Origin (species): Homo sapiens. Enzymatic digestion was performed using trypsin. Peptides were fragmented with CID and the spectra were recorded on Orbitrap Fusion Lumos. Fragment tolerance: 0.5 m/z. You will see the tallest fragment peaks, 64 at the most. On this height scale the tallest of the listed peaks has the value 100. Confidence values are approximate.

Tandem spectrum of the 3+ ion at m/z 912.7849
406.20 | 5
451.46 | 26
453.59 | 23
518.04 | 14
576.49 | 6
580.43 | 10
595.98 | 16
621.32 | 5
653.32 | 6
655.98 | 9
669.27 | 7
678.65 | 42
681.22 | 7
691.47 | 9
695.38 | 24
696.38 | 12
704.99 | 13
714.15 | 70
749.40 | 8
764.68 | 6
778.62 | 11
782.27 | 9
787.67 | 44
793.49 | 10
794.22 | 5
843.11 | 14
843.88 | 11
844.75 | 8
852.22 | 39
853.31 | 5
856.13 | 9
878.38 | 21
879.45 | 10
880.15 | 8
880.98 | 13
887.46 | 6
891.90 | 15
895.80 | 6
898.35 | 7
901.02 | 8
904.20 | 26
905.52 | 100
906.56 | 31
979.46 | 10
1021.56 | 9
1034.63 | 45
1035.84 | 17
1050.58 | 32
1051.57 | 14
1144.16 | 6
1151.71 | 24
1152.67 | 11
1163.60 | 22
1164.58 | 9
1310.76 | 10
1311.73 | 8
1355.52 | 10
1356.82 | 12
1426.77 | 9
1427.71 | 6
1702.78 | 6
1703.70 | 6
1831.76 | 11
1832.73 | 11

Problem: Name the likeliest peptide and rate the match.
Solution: (tmtpro)-MNAQETATGM(ox)AFEEPIDEK(tmtpro) [99%]

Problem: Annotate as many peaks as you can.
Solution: 905.52 is y_5, 714.15 is b_11(2+), 1034.63 is y_6, 787.67 is b_12(2+), 678.65 is b_10(2+), 852.22 is b_13(2+), 1050.58 is b_7, 906.56 is y_5+i, 451.46 is y_1, 695.38 is y_3, 1163.60 is y_7, 878.38 is b_5, 595.98 is b_9-H2O(2+), 843.11 is b_13-H2O(2+), 1051.57 is b_7+i, 518.04 is y_6(2+), 704.99 is b_11-H2O(2+), 696.38 is y_3+i, 778.62 is b_12-H2O(2+), 1831.76 is b_14, 1832.73 is b_14+i, 1355.52 is b_10, 793.49 is y_11(2+), 580.43 is y_2, 1310.76 is y_8, 979.46 is b_6, 1164.58 is y_7+i, 1426.77 is b_11, 691.47 is y_9(2+), 655.98 is y_8(2+), 1021.56 is b_16(2+), 1311.73 is y_8+i, 749.40 is b_4, 669.27 is b_10-H2O(2+), 1703.70 is b_13+i, 1427.71 is b_11+i, 887.46 is y_5-H2O, 1702.78 is b_13, 576.49 is b_8(2+), 621.32 is b_3